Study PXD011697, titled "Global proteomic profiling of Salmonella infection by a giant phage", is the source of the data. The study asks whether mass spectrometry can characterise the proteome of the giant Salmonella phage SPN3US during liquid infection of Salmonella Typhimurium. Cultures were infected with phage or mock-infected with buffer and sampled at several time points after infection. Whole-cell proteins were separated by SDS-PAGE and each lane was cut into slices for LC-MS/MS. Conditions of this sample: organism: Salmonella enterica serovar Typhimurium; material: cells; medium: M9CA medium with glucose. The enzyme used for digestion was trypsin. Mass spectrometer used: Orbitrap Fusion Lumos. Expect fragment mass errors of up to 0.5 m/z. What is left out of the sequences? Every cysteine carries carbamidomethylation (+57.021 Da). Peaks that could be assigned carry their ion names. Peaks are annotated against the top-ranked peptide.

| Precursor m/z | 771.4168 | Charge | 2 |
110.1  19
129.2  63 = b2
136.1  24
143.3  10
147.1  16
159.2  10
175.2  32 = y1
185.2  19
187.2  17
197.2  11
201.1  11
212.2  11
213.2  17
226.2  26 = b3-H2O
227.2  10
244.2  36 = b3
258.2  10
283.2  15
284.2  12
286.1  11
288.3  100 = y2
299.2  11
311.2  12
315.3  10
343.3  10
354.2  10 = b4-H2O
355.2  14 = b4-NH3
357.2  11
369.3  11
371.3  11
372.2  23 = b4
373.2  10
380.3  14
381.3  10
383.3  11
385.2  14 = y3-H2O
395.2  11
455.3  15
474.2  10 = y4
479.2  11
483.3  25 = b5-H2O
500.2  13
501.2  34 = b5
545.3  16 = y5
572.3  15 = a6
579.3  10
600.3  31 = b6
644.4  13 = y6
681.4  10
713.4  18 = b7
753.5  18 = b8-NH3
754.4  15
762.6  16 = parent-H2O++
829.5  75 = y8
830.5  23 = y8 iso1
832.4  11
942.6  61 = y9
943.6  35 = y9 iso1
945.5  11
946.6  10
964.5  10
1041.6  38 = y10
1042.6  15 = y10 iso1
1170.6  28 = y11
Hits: {"GADKQ(+0.98)VIGQVAADLR": "98%"}
Modified residues: deamidation on Q5
Formula: C65H112N20O23
Precursor mass error: -1.2 ppm
Bonds covered: 11 of 14
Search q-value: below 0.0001
Residues the ladder does not order: G1-A2, G8-Q9, A12-D13